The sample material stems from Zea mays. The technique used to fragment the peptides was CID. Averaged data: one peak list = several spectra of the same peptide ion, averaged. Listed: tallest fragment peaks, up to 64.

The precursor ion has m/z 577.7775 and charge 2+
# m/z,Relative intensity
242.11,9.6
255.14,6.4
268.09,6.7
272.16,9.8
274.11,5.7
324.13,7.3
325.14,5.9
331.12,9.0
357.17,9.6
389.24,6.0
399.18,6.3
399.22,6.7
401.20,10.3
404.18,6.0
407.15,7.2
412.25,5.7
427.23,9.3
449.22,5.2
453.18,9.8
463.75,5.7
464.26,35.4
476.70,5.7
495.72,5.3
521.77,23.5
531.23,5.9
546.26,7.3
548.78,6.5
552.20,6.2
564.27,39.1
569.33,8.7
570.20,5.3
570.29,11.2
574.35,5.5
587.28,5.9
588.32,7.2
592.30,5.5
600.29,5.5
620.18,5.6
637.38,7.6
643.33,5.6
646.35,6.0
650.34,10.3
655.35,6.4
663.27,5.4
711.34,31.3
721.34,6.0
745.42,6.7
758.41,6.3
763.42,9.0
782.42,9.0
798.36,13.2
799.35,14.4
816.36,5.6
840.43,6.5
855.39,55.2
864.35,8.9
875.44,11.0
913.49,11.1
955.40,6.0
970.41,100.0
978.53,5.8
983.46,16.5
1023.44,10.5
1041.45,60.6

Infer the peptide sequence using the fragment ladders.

The precursor ion (m/z 577.7775, charge 2+) has a neutral mass of 1153.540 Da.

y series, read from the C-terminus, starting from water plus a proton (19.018):
y2 272.16: +253.14 = a gap, perhaps P + R
y3 401.20: +129.04 = E
y4 564.27: +163.07 = Y
y5 711.34: +147.07 = F
y6 798.36: +87.02 = S
y7 855.39: +57.03 = G
y8 970.41: +115.02 = D
y9 1041.45: +71.04 = A
Intact peptide (MH+) less the final y ion: 113.10 = L/I

Putting the steps together: LADGSFYE[253.14]. This is not a full sequence. Any L could be I.

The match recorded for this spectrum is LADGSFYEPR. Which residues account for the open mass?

PR accounts for the 253.14 gap (calc. 253.154).
Whole peptide: calculated 1153.540 Da, measured 1153.540.

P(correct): 99%
Fragment annotation: 255.14 -> y2-17, 272.16 -> y2, 331.12 -> internal ADGS, 357.17 -> b4, 401.20 -> y3, 407.15 -> internal DGSF, 476.70 -> y8-18^2, 546.26 -> y4-18, 564.27 -> y4, 711.34 -> y5, 798.36 -> y6, 855.39 -> y7, 970.41 -> y8, 1023.44 -> y9-18, 1041.45 -> y9